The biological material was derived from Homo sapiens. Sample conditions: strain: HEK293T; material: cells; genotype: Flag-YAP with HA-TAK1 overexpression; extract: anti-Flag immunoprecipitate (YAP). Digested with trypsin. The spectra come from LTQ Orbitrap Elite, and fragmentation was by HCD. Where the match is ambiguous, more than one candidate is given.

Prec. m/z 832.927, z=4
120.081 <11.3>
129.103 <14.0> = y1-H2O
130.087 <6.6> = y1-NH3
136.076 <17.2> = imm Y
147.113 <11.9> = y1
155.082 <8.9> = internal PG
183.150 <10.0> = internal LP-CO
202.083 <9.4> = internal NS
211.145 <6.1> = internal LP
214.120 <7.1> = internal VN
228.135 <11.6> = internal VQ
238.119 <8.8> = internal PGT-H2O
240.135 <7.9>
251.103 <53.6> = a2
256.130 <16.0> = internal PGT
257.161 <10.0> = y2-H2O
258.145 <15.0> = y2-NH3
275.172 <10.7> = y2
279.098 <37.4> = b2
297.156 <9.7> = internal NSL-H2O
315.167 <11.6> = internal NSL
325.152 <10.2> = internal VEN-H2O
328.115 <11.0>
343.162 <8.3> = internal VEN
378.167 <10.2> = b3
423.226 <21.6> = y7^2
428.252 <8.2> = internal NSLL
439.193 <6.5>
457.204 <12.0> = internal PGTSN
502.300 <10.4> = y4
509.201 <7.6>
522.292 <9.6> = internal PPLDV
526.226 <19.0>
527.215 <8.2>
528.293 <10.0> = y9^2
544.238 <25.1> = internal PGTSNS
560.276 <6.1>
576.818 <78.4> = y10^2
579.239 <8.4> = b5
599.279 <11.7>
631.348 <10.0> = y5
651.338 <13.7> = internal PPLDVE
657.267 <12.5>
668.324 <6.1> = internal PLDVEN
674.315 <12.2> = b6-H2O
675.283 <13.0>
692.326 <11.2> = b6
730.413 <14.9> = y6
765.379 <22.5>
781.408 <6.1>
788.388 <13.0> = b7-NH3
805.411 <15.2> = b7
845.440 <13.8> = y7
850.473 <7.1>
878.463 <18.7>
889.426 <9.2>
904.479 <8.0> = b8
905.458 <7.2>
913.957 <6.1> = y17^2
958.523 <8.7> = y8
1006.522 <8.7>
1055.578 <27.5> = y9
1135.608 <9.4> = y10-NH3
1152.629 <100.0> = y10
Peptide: DYVNSLLVQGGVGSLPGTSNSMPPLDVENIQK (99%)
PTMs: none | Theoretical neutral mass: 3327.6657 Da | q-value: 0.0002 | Taxon: Homo sapiens